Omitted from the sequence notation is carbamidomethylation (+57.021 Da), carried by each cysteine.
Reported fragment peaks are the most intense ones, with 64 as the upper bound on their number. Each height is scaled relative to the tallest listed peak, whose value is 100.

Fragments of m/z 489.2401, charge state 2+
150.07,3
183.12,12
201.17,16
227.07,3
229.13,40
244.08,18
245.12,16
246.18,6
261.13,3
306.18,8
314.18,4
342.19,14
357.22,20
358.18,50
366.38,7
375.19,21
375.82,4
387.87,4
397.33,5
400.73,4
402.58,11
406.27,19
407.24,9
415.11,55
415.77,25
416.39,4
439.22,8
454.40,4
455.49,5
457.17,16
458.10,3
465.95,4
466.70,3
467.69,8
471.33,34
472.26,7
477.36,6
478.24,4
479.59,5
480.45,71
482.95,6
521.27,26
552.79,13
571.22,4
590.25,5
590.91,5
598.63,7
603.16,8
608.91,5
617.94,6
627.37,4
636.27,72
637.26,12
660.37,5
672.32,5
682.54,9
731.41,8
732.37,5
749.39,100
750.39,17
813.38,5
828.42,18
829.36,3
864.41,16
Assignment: LDIDNTRM
Chance of being right: 0.99
Other candidates: none found
Modifications: none
Formula: C39H68N12O15S
Calculated monoisotopic mass: 976.4648 Da
Mass error: +0.9 ppm
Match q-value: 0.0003
Protein match: Keratin, type I cytoskeletal 9 (KRT9, P35527)
Location: 227-234
Species: Homo sapiens
Neutral mass: 976.466 Da
Specificity: one end was not made by the enzyme
Order not shown by the fragments: none
Fragment annotation: y1 150.07, a2 201.17, b2 229.13, y4++ 261.13, y2 306.18, a3 314.18, b3 342.19, y6++ 375.19, y3 407.24, b4-H2O 439.22, b4 457.17, b4 isotope 458.10, precursor-H2O++ 480.45, y4 521.27, b5 571.22, y5 636.27, y5 isotope 637.26, b6 672.32, y6-H2O 731.41, y6 749.39, y6 isotope 750.39, b7 828.42, b7 isotope 829.36, y7 864.41

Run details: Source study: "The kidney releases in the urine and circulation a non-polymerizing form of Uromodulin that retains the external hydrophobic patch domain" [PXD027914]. Taxonomy: Homo sapiens. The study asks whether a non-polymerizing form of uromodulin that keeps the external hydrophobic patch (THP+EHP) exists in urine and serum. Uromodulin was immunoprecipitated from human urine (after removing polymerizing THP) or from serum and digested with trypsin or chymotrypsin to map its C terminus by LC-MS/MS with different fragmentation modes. Recorded for this sample: method: Orbitrap Fusion Lumos, chymotrypsin digest, CID. The digesting enzyme was chymotrypsin. Ion dissociation was performed by CID. Expect fragment mass errors of up to 0.5 m/z.